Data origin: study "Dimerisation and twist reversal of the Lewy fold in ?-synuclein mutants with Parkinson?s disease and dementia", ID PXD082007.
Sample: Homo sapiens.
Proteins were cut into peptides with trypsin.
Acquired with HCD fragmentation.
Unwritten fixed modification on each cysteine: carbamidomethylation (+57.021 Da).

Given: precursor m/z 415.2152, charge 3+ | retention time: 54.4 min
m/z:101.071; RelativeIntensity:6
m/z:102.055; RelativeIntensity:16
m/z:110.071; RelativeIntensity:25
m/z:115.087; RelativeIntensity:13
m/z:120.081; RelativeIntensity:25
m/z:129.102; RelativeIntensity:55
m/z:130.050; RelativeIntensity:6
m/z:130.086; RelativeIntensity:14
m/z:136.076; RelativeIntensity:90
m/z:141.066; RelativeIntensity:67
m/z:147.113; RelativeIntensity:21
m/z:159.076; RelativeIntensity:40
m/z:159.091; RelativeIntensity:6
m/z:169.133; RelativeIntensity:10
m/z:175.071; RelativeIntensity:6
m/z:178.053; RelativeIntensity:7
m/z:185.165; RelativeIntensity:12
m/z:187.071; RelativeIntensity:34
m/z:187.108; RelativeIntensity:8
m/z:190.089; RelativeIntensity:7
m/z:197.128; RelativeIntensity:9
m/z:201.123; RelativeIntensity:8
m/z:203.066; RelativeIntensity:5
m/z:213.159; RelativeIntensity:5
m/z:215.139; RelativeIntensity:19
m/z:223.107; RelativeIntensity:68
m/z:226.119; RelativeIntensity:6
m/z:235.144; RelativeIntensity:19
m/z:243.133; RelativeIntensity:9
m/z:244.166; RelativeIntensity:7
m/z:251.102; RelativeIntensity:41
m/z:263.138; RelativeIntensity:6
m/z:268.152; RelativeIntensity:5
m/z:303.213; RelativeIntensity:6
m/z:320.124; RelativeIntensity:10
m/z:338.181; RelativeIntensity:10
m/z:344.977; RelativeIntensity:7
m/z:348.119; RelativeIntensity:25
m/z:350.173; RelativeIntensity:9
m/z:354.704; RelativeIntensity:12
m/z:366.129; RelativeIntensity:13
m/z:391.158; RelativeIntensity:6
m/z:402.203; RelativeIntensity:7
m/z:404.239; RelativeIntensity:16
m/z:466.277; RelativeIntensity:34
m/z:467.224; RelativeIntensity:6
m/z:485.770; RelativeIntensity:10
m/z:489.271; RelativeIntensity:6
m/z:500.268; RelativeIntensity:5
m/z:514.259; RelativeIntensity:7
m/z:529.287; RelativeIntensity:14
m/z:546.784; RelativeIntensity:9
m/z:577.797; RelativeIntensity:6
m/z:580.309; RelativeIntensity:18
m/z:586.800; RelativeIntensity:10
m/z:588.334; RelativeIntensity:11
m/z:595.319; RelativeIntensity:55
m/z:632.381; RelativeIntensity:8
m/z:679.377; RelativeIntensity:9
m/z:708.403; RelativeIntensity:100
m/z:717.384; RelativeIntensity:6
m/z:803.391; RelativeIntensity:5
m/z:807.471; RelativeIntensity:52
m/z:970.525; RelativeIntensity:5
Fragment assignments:
- 708.403: y5
- 136.076: imm. Y
- 223.107: int SY-CO
- 129.102: y1-H2O
- 595.319: y4
- 807.471: y6
- 251.102: int SY
- 159.076: a2
- 466.277: y3
- 187.071: b2
- 348.119: int DSY-H2O
- 147.113: y1
- 235.144: int YV-CO
- 215.139: int LE-CO
- 404.239: y6 2+
- 102.055: imm. E
- 130.086: y1-NH3
- 529.287: y8 2+
- 366.129: int DSY
- 354.704: y5 2+
- 185.165: int VL-CO
- 586.800: y9 2+
- 485.770: y7 2+
- 243.133: int LE
- 350.173: int SYV
- 263.138: int YV
- 303.213: y2
- 577.797: y9-H2O 2+
- 175.071: int DS-CO
- 203.066: int DS
- 970.525: y7
- 213.159: int VL
Potential peptides:
#1 ADSYVLEYRK (prob. 99%)
Molecular formula: C56H86N14O18; Monoisotopic mass: 1242.6245 Da; Mass error: -0.5 ppm; Matched intensity: 71%; Backbone bonds with an ion: 9 of 9; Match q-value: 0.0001; From protein: E3 ubiquitin-protein ligase TRIM36 (TRIM36, Q9NQ86); Residues the ladder does not order: none